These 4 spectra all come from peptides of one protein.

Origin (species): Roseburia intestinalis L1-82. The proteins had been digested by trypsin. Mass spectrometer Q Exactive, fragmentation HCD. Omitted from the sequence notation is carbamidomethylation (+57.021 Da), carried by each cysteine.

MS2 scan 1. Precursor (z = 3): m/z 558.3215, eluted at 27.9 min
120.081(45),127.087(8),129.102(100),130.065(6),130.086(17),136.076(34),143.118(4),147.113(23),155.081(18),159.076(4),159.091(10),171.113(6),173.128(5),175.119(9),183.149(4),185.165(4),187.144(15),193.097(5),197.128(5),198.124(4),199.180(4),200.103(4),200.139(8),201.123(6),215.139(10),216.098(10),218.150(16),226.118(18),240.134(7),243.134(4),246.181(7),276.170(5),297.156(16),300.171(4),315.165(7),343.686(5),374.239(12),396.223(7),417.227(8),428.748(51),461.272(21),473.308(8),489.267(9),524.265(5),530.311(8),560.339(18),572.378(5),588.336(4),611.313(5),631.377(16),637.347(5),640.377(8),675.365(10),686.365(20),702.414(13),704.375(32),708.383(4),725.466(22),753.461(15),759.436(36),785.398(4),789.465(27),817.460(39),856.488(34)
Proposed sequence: RIM[Oxidation]LSSLPGAAVSQVK
ID confidence: very strong
Assignments:
147.113  y1
246.181  y2
374.239  y3
461.272  y4
560.339  y5
631.377  y6
702.414  y7
759.436  y8
856.488  y9
428.748  y9++
417.227  b3
530.311  b4
704.375  b6
817.460  b7
129.102  y1-H2O
130.086  y1-NH3
127.087  b2-NH3++
300.171  b5-H2O++
640.377  b6-CH4SO
686.365  b6-H2O
343.686  b6-H2O++
753.461  b7-CH4SO
789.465  a7
143.118  internal-AV-CO
155.081  internal-PG
171.113  internal-AV
173.128  internal-LS-CO
200.103  internal-GAA
201.123  internal-LS
216.098  internal-SQ
226.118  internal-PGA
297.156  internal-PGAA
315.165  internal-VSQ
396.223  internal-PGAAV

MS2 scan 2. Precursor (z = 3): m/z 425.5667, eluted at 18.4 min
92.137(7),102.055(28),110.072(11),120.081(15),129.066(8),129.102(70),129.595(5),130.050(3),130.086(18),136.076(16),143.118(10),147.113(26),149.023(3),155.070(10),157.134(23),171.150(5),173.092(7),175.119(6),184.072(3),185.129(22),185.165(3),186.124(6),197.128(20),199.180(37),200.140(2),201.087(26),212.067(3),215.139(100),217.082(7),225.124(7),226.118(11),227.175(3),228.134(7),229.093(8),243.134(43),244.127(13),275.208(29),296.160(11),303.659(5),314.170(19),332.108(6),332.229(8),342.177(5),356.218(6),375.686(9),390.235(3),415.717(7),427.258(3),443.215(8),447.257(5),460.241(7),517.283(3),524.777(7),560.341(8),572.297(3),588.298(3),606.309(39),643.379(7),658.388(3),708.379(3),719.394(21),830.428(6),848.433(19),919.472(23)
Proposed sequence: IEIAEISEDKK
ID confidence: very strong
Assignments:
147.113  y1
275.208  y2
390.235  y3
606.309  y5
303.659  y5++
719.394  y6
848.433  y7
919.472  y8
460.241  y8++
243.134  b2
356.218  b3
427.258  b4
129.102  y1-H2O
130.086  y1-NH3
129.595  y2-NH3++
588.298  y5-H2O
830.428  y7-H2O
415.717  y7-H2O++
572.297  y10-H2O++
225.124  b2-H2O
215.139  a2
157.134  internal-IA-CO
173.092  internal-AE-CO
185.129  internal-IA
201.087  internal-AE
217.082  internal-SE
244.127  internal-DK
296.160  internal-EIA-H2O
314.170  internal-EIA
332.108  internal-SED
443.215  internal-EIAE
102.055  imm. E

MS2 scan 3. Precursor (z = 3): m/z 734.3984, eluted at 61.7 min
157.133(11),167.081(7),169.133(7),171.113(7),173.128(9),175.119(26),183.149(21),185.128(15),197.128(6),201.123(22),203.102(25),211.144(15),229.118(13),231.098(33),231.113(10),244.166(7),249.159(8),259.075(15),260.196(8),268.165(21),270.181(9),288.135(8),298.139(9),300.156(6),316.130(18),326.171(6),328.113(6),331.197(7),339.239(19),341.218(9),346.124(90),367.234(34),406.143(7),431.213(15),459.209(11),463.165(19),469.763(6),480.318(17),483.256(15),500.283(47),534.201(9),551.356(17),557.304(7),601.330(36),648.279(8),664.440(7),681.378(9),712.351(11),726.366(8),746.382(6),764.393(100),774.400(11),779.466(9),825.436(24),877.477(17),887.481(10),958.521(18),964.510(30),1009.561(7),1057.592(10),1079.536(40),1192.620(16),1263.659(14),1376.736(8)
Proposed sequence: TEDIPIGVIAIDSIYTPVER
ID confidence: very strong
Assignments:
175.119  y1
500.283  y4
601.330  y5
764.393  y6
877.477  y7
964.510  y8
1079.536  y9
1192.620  y10
1263.659  y11
1376.736  y12
231.098  b2
346.124  b3
459.209  b4
726.366  b7
825.436  b8
1009.561  b10
483.256  y4-NH3
746.382  y6-H2O
328.113  b3-H2O
203.102  a2
431.213  a4
157.133  internal-IA-CO
169.133  internal-PV-CO
171.113  internal-IG
173.128  internal-SI-CO
183.149  internal-IP-CO
185.128  internal-IA
197.128  internal-PV
201.123  internal-SI
211.144  internal-IP
229.118  internal-DI
268.165  internal-PIG
270.181  internal-IGV
300.156  internal-AID
326.171  internal-DIP
341.218  internal-GVIA
367.234  internal-PIGV
480.318  internal-PIGVI
551.356  internal-PIGVIA

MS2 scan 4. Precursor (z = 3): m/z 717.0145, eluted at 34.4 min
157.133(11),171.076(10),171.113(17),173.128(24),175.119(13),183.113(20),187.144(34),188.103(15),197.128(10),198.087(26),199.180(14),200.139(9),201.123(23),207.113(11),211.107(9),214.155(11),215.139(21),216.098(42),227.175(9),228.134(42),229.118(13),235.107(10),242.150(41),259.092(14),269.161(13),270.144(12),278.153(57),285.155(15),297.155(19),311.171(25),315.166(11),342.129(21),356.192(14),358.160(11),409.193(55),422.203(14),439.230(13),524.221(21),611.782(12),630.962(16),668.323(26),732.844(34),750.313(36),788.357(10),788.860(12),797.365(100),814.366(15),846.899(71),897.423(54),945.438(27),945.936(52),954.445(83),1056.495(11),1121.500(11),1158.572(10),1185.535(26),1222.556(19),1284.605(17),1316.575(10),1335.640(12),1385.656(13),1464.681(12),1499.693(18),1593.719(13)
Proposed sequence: AGINTVEELTNRTPEDMMK
ID confidence: very strong
Assignments:
278.153  y2
409.193  y3
524.221  y4
750.313  y6
1121.500  y9
1222.556  y10
611.782  y10++
1335.640  y11
668.323  y11++
1464.681  y12
732.844  y12++
1593.719  y13
797.365  y13++
846.899  y14++
897.423  y15++
954.445  y16++
242.150  b3
356.192  b4
788.357  y13-H2O++
945.438  y16-H2O++
945.936  y16-NH3++
439.230  b5-H2O
214.155  a3
171.113  internal-GI
173.128  internal-TV-CO
183.113  internal-TV-H2O
187.144  internal-LT-CO
188.103  internal-NT-CO
197.128  internal-LT-H2O
198.087  internal-NT-H2O
200.139  internal-IN-CO
201.123  internal-TV
211.107  internal-VE-H2O
215.139  internal-LT
216.098  internal-NT
228.134  internal-IN
229.118  internal-VE
259.092  internal-EE
285.155  internal-GIN
297.155  internal-NTV-H2O
315.166  internal-NTV
342.129  internal-PED
358.160  internal-VEE
788.860  y13-H2O++ M+1

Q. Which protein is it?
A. DNA-directed RNA polymerase subunit alpha (rpoA, C7GCX5).

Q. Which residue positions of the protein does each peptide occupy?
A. IEIAEISEDKK (9-19), RIMLSSLPGAAVSQVK (42-57), TEDIPIGVIAIDSIYTPVER (160-179), AGINTVEELTNRTPEDMMK (273-291).

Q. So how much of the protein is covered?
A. 66 of the 319 residues, or 21%.